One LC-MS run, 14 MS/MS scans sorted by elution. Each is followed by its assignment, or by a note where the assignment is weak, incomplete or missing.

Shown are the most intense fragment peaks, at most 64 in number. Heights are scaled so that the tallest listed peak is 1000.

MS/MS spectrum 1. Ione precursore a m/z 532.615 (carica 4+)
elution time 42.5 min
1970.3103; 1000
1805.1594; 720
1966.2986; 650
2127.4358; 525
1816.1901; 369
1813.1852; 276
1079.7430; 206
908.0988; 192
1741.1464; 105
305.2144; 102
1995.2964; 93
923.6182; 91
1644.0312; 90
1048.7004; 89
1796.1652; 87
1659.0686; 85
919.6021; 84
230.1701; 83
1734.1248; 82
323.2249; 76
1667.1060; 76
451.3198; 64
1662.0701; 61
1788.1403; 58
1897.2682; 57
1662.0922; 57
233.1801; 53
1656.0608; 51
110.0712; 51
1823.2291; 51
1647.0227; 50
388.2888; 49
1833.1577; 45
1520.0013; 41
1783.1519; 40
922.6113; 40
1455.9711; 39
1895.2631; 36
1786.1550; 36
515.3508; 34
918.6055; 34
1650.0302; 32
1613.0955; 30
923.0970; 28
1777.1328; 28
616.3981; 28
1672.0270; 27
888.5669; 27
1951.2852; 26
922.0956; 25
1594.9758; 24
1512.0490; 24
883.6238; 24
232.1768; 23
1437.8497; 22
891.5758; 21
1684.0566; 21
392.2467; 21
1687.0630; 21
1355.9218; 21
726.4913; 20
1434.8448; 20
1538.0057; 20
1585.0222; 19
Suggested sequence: [+304.2071]-PLTK[+304.2071]PVK[+304.2071]K[+304.2071]
Confidence in the match: good, 85%
Calculated mass: 2126.4297 Da; Matched intensity: 17%; Bonds covered: 5 of 7
Fragment annotation: 305.2144 [tag ion], 451.3198 [y(1)], 515.3508 [b(2)], 616.3981 [b(3)], 883.6238 [y(2)], 1048.7004 [b(4)], 1079.7430 [y(4)], 1512.0490 [y(5)], 1613.0955 [y(6)], 2127.4358 [prec]

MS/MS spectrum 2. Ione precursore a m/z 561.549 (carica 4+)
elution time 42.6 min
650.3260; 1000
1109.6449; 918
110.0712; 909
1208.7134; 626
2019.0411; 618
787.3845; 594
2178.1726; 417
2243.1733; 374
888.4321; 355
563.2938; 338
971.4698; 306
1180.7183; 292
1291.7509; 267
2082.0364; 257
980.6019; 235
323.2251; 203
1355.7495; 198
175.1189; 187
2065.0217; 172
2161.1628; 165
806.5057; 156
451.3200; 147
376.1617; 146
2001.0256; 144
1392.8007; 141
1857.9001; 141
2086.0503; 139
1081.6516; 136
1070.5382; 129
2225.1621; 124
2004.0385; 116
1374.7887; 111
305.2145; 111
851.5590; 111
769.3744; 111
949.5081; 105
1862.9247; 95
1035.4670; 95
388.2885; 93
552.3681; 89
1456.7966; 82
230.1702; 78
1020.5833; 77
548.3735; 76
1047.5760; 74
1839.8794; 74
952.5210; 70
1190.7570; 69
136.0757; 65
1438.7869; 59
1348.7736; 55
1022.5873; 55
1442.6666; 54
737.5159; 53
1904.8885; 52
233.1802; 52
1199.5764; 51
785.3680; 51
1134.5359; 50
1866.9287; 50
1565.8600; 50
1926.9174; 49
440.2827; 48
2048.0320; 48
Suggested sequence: [+304.2071]-K[+304.2071]NEEVM[+15.9949]THSGLW[+31.9898]R
Confidence in the match: good, 90%
Calculated mass: 2242.1661 Da; Matched intensity: 64%; Bonds covered: 10 of 12
Fragment annotation: 110.0712 [Imm-H], 175.1189 [y(1)], 305.2145 [tag ion], 376.1617 [y(2)-NH3], 563.2938 [y(4)], 650.3260 [y(5)], 737.5159 [b(1)], 769.3744 [y(6)-H2O], 787.3845 [y(6)], 851.5590 [b(2)], 888.4321 [y(7)], 971.4698 [y(8)-CH4SO], 980.6019 [b(3)], 1035.4670 [y(8)], 1070.5382 [y(9)-CH4SO], 1081.6516 [a(4)], 1109.6449 [b(4)], 1134.5359 [y(9)], 1180.7183 [a(5)], 1199.5764 [y(10)-CH4SO], 1208.7134 [b(5)], 1291.7509 [b(6)-CH4SO], 1355.7495 [b(6)], 1392.8007 [b(7)-CH4SO], 1438.7869 [b(7)-H2O], 1442.6666 [y(12)-CH4SO], 1456.7966 [b(7)], 2243.1733 [prec]

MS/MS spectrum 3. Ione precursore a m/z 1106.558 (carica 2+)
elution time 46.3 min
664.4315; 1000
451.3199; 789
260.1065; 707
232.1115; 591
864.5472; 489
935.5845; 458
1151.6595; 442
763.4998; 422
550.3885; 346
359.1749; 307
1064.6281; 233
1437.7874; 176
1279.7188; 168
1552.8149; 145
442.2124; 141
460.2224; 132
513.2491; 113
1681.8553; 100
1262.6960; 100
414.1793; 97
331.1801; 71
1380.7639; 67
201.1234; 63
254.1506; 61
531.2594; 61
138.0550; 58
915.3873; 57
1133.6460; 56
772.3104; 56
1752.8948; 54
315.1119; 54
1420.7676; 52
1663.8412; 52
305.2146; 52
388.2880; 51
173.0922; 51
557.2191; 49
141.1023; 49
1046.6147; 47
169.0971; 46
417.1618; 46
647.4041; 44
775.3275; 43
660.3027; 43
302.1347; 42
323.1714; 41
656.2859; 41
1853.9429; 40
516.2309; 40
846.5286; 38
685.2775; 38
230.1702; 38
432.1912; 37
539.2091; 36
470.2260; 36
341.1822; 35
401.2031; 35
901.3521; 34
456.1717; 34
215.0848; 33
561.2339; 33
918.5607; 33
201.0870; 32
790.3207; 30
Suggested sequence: C[+57.0215]VVTAEDGTQSEATVNVK[+304.2071]
Confidence in the match: firm, 99%
Calculated mass: 2211.1014 Da; Matched intensity: 88%; Bonds covered: 16 of 17
Fragment annotation: 173.0922 [internal TA], 201.0870 [internal AE], 201.1234 [internal VT], 232.1115 [a(2)], 260.1065 [b(2)], 302.1347 [internal TAE], 305.2146 [tag ion], 331.1801 [a(3)], 359.1749 [b(3)], 401.2031 [internal VTAE], 417.1618 [internal TAED], 442.2124 [b(4)-H2O], 451.3199 [y(1)], 460.2224 [b(4)], 513.2491 [b(5)-H2O], 531.2594 [b(5)], 550.3885 [y(2)], 647.4041 [y(3)-NH3], 660.3027 [b(6)], 664.4315 [y(3)], 763.4998 [y(4)], 775.3275 [b(7)], 864.5472 [y(5)], 915.3873 [b(9)-H2O], 918.5607 [y(6)-NH3], 935.5845 [y(6)], 1046.6147 [y(7)-H2O], 1064.6281 [y(7)], 1133.6460 [y(8)-H2O], 1151.6595 [y(8)], 1262.6960 [y(9)-NH3], 1279.7188 [y(9)], 1380.7639 [y(10)], 1420.7676 [y(11)-NH3], 1437.7874 [y(11)], 1552.8149 [y(12)], 1663.8412 [y(13)-H2O], 1681.8553 [y(13)], 1752.8948 [y(14)], 1853.9429 [y(15)]

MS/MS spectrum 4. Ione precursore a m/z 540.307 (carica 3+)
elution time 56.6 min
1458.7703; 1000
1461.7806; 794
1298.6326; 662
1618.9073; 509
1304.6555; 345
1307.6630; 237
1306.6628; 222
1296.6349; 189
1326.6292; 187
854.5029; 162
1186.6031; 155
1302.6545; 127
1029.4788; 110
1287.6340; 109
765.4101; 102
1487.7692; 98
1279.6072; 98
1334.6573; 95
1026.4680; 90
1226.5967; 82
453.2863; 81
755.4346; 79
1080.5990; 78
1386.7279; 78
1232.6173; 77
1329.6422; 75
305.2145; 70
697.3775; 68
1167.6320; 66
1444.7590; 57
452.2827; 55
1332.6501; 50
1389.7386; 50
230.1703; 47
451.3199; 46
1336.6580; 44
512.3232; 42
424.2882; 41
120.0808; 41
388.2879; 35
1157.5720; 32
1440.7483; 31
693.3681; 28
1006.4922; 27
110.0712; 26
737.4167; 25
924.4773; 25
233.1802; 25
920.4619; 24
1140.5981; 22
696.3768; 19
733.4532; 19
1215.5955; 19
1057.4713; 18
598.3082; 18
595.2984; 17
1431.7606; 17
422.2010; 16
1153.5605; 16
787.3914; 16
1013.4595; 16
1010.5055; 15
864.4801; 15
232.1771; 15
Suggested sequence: unassigned

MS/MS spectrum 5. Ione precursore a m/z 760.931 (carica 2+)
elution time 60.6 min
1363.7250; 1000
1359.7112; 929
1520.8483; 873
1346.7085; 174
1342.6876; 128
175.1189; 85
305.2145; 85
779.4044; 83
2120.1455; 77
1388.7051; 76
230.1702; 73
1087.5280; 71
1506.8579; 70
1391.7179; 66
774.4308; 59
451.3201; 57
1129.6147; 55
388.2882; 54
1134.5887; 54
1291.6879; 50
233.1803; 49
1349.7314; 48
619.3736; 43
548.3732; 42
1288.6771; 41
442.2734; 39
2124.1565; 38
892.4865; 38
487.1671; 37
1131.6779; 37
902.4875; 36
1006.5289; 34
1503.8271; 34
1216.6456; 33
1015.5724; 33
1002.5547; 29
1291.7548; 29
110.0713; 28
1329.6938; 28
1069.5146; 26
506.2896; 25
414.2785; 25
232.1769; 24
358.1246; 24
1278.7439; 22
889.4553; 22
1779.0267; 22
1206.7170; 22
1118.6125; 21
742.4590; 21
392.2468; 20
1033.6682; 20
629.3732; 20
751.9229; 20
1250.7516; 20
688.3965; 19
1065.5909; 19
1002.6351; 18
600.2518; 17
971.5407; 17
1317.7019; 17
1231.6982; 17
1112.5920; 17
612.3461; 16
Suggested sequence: [+304.2071]-SNLC[+57.0215]INQIVR
Confidence in the match: good, 90%
Calculated mass: 1519.8465 Da; Matched intensity: 29%; Bonds covered: 8 of 9
Fragment annotation: 175.1189 [y(1)], 305.2145 [tag ion], 392.2468 [b(1)], 506.2896 [b(2)], 612.3461 [y(5)-NH3], 619.3736 [b(3)], 629.3732 [y(5)], 742.4590 [y(6)], 751.9229 [prec-H2O++], 779.4044 [b(4)], 892.4865 [b(5)], 902.4875 [y(7)], 1006.5289 [b(6)], 1015.5724 [y(8)], 1112.5920 [y(9)-NH3], 1129.6147 [y(9)], 1134.5887 [b(7)], 1520.8483 [prec]

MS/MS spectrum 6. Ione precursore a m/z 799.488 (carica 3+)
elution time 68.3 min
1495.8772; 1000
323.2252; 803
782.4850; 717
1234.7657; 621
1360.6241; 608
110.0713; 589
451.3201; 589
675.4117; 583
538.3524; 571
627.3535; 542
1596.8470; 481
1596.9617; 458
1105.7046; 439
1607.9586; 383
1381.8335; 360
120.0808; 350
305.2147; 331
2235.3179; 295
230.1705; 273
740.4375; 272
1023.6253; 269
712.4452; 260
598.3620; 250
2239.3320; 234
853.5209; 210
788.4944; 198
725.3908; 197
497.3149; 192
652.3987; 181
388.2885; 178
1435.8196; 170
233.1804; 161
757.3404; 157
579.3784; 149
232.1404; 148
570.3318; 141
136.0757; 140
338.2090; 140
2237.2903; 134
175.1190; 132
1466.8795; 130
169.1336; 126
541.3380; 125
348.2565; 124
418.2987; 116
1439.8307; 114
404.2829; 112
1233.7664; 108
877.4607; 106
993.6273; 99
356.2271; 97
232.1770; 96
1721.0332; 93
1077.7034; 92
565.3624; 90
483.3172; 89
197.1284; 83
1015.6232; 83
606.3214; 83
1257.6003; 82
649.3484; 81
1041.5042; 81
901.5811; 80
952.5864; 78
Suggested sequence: unknown

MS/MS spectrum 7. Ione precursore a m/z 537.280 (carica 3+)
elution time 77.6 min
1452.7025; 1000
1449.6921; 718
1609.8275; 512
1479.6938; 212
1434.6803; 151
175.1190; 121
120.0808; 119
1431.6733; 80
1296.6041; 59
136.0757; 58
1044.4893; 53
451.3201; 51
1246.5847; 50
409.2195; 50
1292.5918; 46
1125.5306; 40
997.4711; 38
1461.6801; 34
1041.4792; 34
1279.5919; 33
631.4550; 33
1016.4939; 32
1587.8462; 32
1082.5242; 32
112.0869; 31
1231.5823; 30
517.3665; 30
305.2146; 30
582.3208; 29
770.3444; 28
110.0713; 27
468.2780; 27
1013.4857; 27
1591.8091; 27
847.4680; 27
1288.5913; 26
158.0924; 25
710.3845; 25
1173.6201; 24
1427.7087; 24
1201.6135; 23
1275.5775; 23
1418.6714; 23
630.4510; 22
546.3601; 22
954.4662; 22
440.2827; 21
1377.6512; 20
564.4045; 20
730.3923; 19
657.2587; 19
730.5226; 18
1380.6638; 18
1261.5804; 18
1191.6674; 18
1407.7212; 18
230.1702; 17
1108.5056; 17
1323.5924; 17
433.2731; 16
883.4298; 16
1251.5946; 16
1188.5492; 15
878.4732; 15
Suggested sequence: [+304.2071]-YQNLLNEFSR and a sodium ion in place of a proton (+21.982 Da), position not fixed by the fragments
Confidence in the match: tentative, 40%
Fragment annotation: 112.0869 [Imm-R-NH3], 120.0808 [Imm-F], 136.0757 [Imm-Y], 158.0924 [y(1)-NH3], 175.1190 [y(1)], 305.2146 [tag ion], 409.2195 [y(3)], 440.2827 [a(1)], 468.2780 [b(1)], 657.2587 [y(5)-NH3], 710.3845 [b(3)], 770.3444 [y(6)-NH3], 883.4298 [y(7)-NH3], 997.4711 [y(8)-NH3], 1125.5306 [y(9)-NH3], 1173.6201 [a(7)], 1201.6135 [b(7)], 1609.8275 [prec]

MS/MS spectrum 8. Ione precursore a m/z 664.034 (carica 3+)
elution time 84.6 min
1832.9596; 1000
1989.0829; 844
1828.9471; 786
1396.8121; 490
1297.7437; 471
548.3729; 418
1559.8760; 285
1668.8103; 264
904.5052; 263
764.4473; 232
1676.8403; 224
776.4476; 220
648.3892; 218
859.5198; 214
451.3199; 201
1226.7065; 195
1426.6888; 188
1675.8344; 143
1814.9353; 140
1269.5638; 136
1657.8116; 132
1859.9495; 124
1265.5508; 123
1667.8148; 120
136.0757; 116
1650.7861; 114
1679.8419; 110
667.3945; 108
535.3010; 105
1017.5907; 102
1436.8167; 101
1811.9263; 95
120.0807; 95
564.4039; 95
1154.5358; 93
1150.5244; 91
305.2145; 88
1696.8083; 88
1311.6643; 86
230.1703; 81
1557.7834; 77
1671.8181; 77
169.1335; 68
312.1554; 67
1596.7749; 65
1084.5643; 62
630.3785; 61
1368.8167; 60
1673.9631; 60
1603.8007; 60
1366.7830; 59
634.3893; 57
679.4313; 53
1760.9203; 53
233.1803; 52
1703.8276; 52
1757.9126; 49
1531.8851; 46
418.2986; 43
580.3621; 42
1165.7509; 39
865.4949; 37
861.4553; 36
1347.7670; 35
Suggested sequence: none found

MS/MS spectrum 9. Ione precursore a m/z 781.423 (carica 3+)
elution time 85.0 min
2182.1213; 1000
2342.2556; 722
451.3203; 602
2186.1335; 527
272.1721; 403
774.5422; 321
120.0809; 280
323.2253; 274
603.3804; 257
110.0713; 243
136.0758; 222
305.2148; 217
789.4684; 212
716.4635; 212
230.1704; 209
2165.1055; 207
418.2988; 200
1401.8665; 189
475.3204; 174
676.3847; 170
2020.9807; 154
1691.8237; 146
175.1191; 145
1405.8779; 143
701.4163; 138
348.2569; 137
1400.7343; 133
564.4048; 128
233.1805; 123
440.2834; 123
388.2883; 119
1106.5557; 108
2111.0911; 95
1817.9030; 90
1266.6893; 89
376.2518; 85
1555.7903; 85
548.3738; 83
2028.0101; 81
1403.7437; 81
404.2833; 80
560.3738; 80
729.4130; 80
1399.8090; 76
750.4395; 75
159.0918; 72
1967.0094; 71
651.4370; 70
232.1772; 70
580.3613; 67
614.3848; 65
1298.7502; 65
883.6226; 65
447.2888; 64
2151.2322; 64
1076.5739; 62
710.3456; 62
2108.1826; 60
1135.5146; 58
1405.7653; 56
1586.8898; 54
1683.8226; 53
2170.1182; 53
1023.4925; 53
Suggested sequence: [+304.2071]-AALVNMGDLTTYDTVK[+304.2071] with a sodium ion in place of a proton (+21.982 Da) (unlocalised)
Confidence in the match: tentative, 40%
Fragment annotation: 136.0758 [Imm-Y], 305.2148 [tag ion], 348.2569 [a(1)], 376.2518 [b(1)], 447.2888 [b(2)], 451.3203 [y(1)], 560.3738 [b(3)], 651.4370 [y(3)], 1076.5739 [b(8)], 1266.6893 [y(8)], 1683.8226 [y(12)], 1691.8237 [b(13)], 1967.0094 [y(15)], 2342.2556 [prec]

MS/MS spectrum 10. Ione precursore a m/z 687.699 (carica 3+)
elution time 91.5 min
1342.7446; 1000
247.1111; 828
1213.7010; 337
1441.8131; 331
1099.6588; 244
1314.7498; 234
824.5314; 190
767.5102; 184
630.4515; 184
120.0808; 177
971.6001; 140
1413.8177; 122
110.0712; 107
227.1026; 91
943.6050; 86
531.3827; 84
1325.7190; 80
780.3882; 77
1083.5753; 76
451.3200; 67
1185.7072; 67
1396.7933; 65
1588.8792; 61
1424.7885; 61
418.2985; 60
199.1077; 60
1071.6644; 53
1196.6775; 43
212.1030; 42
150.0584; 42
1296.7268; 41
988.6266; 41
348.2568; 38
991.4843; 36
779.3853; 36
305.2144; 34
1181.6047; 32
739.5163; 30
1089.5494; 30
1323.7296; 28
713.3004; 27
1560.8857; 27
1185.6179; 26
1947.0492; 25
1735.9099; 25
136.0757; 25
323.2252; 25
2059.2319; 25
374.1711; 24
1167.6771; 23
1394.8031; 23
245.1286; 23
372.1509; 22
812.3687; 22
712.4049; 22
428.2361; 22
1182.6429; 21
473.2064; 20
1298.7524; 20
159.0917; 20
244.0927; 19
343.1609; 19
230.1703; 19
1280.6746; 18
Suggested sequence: [+304.2071]-ILVHGFQNEVFPEPM
Confidence in the match: firm, 99%
Calculated mass: 2060.0726 Da; Matched intensity: 84%; Bonds covered: 13 of 14
Fragment annotation: 110.0712 [Imm-H], 120.0808 [Imm-F], 150.0584 [y(1)], 199.1077 [internal PE-CO], 227.1026 [internal PE], 244.0927 [internal NE], 245.1286 [internal FP], 247.1111 [y(2)], 305.2144 [tag ion], 343.1609 [internal NEV], 372.1509 [internal QNE], 374.1711 [internal FPE], 418.2985 [b(1)], 473.2064 [y(4)], 531.3827 [b(2)], 630.4515 [b(3)], 712.4049 [b(10)-H2O++], 739.5163 [a(4)], 767.5102 [b(4)], 824.5314 [b(5)], 943.6050 [a(6)], 971.6001 [b(6)], 1071.6644 [a(7)], 1099.6588 [b(7)], 1185.7072 [a(8)], 1196.6775 [b(8)-NH3], 1213.7010 [b(8)], 1314.7498 [a(9)], 1325.7190 [b(9)-NH3], 1342.7446 [b(9)], 1413.8177 [a(10)], 1424.7885 [b(10)-NH3], 1441.8131 [b(10)], 1560.8857 [a(11)], 1588.8792 [b(11)]

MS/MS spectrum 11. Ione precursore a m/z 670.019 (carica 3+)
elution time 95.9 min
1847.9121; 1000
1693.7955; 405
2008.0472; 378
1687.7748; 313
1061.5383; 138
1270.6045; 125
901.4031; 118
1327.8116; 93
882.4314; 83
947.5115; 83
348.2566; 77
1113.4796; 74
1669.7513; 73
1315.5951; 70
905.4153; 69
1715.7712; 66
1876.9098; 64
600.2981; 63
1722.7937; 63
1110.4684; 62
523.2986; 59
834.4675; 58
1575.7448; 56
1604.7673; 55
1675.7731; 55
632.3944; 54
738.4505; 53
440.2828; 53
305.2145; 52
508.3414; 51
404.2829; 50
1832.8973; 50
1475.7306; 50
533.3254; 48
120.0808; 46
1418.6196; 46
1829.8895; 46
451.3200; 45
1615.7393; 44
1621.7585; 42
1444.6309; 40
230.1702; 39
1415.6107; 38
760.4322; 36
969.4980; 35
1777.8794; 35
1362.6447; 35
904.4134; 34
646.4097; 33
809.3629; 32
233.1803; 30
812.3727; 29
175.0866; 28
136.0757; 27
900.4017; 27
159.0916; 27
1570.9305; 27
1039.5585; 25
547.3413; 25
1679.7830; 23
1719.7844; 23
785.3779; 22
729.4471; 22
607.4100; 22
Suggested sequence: [+304.2071]-VELWDWDMVGK[+304.2071], carrying a sodium ion in place of a proton (+21.982 Da) at an undetermined site
Confidence in the match: good, 90%
Fragment annotation: 159.0916 [Imm-W], 305.2145 [tag ion], 404.2829 [b(1)], 451.3200 [y(1)], 508.3414 [y(2)], 533.3254 [b(2)], 607.4100 [y(3)], 646.4097 [b(3)], 738.4505 [y(4)], 947.5115 [b(5)], 1061.5383 [y(6)], 1270.6045 [b(7)], 1362.6447 [y(8)], 1475.7306 [y(9)], 1604.7673 [y(10)], 2008.0472 [prec]

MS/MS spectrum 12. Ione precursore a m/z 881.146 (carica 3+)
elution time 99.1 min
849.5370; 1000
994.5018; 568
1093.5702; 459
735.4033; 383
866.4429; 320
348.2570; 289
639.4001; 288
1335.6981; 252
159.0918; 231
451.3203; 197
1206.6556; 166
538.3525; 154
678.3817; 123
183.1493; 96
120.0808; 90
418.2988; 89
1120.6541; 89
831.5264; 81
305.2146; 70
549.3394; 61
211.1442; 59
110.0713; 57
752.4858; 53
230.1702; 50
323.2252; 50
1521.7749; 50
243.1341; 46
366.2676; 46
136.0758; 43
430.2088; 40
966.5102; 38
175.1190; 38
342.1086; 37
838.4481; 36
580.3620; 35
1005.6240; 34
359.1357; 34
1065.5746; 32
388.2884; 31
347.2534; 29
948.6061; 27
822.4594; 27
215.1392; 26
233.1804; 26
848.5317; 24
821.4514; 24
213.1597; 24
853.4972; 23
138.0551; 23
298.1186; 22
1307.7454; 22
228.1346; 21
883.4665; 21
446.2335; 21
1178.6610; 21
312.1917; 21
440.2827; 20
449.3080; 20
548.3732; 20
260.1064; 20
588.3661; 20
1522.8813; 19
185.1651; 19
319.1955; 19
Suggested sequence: [+304.2071]-LMEGMQVLEWN[+0.9840]GVPLTSK[+304.2071]
Confidence in the match: firm, 99%
Calculated mass: 2640.4152 Da; Matched intensity: 81%; Bonds covered: 17 of 17
Fragment annotation: 159.0918 [Imm-W], 183.1493 [internal PL-CO], 185.1651 [internal VL-CO], 211.1442 [internal PL], 213.1597 [internal VL], 215.1392 [internal LT], 228.1346 [internal QV], 243.1341 [internal LE], 260.1064 [internal MQ], 305.2146 [tag ion], 312.1917 [internal PLT], 359.1357 [internal WN[+0.9840]G], 418.2988 [b(1)], 451.3203 [y(1)], 538.3525 [y(2)], 549.3394 [b(2)], 639.4001 [y(3)], 678.3817 [b(3)], 735.4033 [b(4)], 752.4858 [y(4)], 831.5264 [y(5)-H2O], 838.4481 [a(5)], 849.5370 [y(5)], 866.4429 [b(5)], 948.6061 [y(6)], 966.5102 [a(6)], 994.5018 [b(6)], 1005.6240 [y(7)], 1065.5746 [a(7)], 1093.5702 [b(7)], 1120.6541 [y(8)], 1178.6610 [a(8)], 1206.6556 [b(8)], 1335.6981 [b(9)], 1521.7749 [b(10)]

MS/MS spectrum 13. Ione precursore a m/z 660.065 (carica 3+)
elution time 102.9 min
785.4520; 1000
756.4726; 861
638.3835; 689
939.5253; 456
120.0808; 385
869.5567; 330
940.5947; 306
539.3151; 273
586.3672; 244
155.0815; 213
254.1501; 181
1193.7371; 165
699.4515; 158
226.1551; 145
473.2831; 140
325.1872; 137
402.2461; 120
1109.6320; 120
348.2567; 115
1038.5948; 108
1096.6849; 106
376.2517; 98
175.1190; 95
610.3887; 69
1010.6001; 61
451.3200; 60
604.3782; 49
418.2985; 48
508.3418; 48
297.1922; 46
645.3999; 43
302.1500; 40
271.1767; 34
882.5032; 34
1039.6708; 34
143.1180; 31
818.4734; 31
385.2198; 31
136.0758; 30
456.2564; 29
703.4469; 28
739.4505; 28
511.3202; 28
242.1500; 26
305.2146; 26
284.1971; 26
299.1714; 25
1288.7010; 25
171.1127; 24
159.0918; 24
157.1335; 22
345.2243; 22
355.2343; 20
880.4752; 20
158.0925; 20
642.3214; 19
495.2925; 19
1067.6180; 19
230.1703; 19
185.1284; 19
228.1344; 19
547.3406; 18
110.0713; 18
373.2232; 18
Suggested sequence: [+304.2071]-AYVFPGVALGIIAGGIR
Confidence in the match: firm, 99%
Calculated mass: 1977.1736 Da; Matched intensity: 91%; Bonds covered: 15 of 16
Fragment annotation: 120.0808 [Imm-F], 136.0758 [Imm-Y], 143.1180 [internal VA-CO], 155.0815 [internal PG], 157.1335 [internal AL-CO], 158.0925 [y(1)-NH3], 171.1127 [internal VA], 175.1190 [y(1)], 185.1284 [internal AL], 228.1344 [internal GVA], 242.1500 [internal ALG], 254.1501 [internal PGV], 271.1767 [y(2)-NH3], 284.1971 [internal VAL], 299.1714 [internal IAGG], 302.1500 [internal FPG], 305.2146 [tag ion], 325.1872 [internal PGVA], 345.2243 [y(3)], 348.2567 [a(1)], 355.2343 [internal ALGI], 376.2517 [b(1)], 385.2198 [y(4)-NH3], 402.2461 [y(4)], 456.2564 [y(5)-NH3], 473.2831 [y(5)], 495.2925 [internal PGVALG], 511.3202 [a(2)], 539.3151 [b(2)], 586.3672 [y(6)], 610.3887 [a(3)], 638.3835 [b(3)], 699.4515 [y(7)], 739.4505 [y(8)-NH3], 756.4726 [y(8)], 785.4520 [b(4)], 869.5567 [y(9)], 882.5032 [b(5)], 939.5253 [b(6)], 940.5947 [y(10)], 1010.6001 [a(7)], 1038.5948 [b(7)], 1039.6708 [y(11)], 1096.6849 [y(12)], 1109.6320 [b(8)], 1193.7371 [y(13)]

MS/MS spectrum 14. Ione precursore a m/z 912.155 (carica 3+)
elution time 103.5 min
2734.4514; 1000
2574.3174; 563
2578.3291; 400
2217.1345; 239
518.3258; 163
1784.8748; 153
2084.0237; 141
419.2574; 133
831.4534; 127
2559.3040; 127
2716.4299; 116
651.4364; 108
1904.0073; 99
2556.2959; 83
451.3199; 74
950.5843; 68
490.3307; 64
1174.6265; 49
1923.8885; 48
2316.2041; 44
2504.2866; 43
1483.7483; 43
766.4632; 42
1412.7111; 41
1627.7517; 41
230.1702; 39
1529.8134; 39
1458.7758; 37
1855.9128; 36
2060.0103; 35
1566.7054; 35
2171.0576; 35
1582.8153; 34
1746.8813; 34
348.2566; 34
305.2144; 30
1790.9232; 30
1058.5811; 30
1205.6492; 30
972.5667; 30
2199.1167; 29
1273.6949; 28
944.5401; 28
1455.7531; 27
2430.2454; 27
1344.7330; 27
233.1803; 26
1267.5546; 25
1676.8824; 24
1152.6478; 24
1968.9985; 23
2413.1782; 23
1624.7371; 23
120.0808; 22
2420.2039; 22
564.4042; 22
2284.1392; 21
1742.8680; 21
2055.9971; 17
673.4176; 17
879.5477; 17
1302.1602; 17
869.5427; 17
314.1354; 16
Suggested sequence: [+304.2071]-NVPTDINFANAVSDALDSLK[+304.2071] + a sodium ion in place of a proton (+21.982 Da) (site open)
Confidence in the match: good, 90%
Fragment annotation: 120.0808 [Imm-F], 305.2144 [tag ion], 314.1354 [internal PTD], 419.2574 [b(1)], 451.3199 [y(1)], 490.3307 [a(2)], 518.3258 [b(2)], 564.4042 [y(2)], 651.4364 [y(3)], 766.4632 [y(4)], 831.4534 [b(5)], 879.5477 [y(5)], 944.5401 [b(6)], 950.5843 [y(6)], 1058.5811 [b(7)], 1174.6265 [y(8)], 1205.6492 [b(8)], 1273.6949 [y(9)], 1344.7330 [y(10)], 1458.7758 [y(11)], 1529.8134 [y(12)], 1676.8824 [y(13)], 1784.8748 [b(14)], 1790.9232 [y(14)], 1855.9128 [b(15)], 1904.0073 [y(15)], 1968.9985 [b(16)], 2084.0237 [b(17)], 2171.0576 [b(18)], 2199.1167 [y(18)-H2O], 2217.1345 [y(18)], 2284.1392 [b(19)], 2316.2041 [y(19)], 2734.4514 [prec]

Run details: The sample under study is from Rattus norvegicus. Sample conditions: material: hippocampus; time: aged (70 weeks old at start); tmt mix: ethanol gavage and water gavage rats; fraction: 7. Peptides were produced with trypsin as the protease. Data acquired on Q Exactive HF.